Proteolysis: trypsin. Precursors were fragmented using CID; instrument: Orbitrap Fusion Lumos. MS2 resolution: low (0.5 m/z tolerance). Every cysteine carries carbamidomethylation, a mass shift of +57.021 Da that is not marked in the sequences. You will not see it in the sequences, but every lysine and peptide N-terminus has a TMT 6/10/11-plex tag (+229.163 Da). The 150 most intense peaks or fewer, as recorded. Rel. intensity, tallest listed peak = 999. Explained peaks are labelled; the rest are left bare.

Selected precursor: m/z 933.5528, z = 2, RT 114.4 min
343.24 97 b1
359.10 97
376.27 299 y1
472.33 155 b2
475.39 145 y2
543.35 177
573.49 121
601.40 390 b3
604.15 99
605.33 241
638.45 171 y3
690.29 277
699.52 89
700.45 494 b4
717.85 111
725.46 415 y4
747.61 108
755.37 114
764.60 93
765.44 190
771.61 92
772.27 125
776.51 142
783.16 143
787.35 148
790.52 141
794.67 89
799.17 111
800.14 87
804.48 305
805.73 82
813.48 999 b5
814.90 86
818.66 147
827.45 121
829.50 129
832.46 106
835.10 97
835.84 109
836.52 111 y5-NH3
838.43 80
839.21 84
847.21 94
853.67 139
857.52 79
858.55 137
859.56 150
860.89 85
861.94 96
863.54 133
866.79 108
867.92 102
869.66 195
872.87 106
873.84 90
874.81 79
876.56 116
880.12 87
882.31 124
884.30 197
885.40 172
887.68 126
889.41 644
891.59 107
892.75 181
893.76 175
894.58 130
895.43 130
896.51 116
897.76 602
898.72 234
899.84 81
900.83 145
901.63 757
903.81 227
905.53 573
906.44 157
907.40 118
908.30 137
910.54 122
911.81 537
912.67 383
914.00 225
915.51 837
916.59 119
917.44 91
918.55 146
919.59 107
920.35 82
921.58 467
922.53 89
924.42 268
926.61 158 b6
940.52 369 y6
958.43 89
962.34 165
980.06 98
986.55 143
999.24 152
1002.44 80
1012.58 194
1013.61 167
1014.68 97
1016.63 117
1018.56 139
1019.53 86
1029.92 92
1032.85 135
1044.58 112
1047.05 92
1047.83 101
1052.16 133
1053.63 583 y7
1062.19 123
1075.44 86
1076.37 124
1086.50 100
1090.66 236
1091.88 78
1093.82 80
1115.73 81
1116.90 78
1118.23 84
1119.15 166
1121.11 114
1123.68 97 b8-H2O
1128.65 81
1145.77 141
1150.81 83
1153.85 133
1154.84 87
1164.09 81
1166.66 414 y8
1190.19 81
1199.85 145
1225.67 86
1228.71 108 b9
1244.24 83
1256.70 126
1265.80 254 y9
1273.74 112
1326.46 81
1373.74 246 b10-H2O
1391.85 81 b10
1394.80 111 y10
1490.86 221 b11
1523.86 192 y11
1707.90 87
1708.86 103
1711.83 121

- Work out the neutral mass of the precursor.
  The value is 1865.091 Da, the product of (m/z − 1.00728) and 2.

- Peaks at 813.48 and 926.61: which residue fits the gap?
  The gap amounts to 113.13; the matching residue is leucine or isoleucine (L/I) at residue mass 113.08.

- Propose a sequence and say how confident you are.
  - IEEVLLSQSYVK - high, 99%

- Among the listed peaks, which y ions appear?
  y1, y2, y3, y4, y6, y7, y8, y9, y10 and y11.

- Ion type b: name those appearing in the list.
  b1, b2, b3, b4, b5, b6, b9, b10 and b11.

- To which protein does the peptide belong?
  Protein strawberry notch homolog 1 (SBNO1, A3KN83), residues 545 to 556.

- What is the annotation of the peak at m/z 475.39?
  That peak, m/z 475.39, is y2: the last 2 residues (VK), charge 1+.